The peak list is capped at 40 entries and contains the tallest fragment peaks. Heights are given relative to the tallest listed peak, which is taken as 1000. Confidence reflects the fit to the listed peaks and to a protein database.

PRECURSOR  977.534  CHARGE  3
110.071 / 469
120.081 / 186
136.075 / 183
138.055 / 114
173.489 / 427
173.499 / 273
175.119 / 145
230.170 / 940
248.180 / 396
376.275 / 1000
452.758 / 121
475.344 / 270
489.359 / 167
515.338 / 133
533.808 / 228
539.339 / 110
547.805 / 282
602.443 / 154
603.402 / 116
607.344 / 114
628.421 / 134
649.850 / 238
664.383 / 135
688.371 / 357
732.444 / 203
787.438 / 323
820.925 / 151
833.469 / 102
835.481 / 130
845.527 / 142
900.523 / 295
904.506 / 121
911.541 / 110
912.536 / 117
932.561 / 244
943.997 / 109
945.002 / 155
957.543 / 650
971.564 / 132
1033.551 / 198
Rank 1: [+229.1629]-TVEEVLGHFGVNESTGLSLEQVK[+229.1629]
Confidence: very high
Mods: a TMT 6/10/11-plex tag on the N-terminus and a TMT 6/10/11-plex tag on K23; Formula: C124[13C]8H214N30[15N]2O42; Calculated mass: 2929.5802 Da; Share of listed intensity explained: 59%; Bonds covered: 13 of 22; Neutral mass: 2929.580 Da; Residues whose order the peaks leave open: T1-E4, F9-G10, V11-E13, S14-L17
Fragment assignments: y1 at 376.28; whole tag at 230.17; b7 at 957.54; immonium H at 110.07; b4 at 688.37; b5 at 787.44; b6 at 900.52; b8++ at 547.81; y2 at 475.34; y6 at 932.56; b10++ at 649.85; y4 at 732.44; immonium F at 120.08; b13++ at 820.93; y5 at 845.53; y3 at 603.40

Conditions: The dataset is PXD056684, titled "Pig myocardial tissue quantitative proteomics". The sample was sourced from Sus scrofa domesticus. Sample conditions: strain: Large White; material: myocardial tissue. Proteolysis was carried out with trypsin. Mass spectrometer: Orbitrap Fusion. Fragmentation method: HCD.